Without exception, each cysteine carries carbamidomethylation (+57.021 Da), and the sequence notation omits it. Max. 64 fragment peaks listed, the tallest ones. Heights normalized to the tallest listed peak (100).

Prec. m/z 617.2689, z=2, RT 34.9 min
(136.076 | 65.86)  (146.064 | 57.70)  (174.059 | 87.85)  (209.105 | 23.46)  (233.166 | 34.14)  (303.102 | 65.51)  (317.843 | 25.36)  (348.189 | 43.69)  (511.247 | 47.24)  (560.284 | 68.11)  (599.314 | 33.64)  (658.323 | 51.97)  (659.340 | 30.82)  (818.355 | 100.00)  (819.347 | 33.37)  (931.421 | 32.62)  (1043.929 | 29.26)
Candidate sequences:
1. (+42.01)-MELCFYNSK (prob. 99%)
Formula: C54H80N12O17S2
Error: +2.2 ppm
Share of listed intensity explained: 63%
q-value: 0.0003
Order taken from the database: N7-K9
Fragment annotation: [(136.076, "Imm-Y"), (146.064, "a1"), (174.059, "b1"), (303.102, "b2"), (348.189, "y3"), (511.247, "y4"), (658.323, "y5"), (818.355, "y6")]

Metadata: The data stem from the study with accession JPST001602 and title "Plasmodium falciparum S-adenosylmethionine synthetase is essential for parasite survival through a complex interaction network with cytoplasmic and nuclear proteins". Conditions of this sample: organism: Plasmodium falciparum; strain: NF54; extract: streptavidin pull-down of biotinylated proteins; method: nanoLC-MS/MS Orbitrap Exploris 480 DDA positive mode. The peptides result from digestion with trypsin. Fragmentation mode: HCD.